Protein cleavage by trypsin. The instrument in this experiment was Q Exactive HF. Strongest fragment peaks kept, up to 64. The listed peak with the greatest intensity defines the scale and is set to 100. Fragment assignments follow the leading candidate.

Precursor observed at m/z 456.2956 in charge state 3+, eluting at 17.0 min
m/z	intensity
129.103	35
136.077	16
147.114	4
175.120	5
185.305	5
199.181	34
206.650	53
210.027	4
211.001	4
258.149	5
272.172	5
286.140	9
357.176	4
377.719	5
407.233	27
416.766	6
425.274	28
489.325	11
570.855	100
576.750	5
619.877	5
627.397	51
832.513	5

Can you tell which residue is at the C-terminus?
Arginine, symbol R.

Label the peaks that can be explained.
y1 at 175.120 | y2 at 272.172 | y7 2+ at 425.274 | y8 2+ at 489.325 | y9 2+ at 570.855 | y10 2+ at 627.397 | y7-NH3 at 832.513 | y7-NH3 2+ at 416.766 | a2 at 199.181 | Imm-Y at 136.077

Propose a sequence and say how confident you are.
ILYKPRPKVPR
Estimated confidence: confident, 99%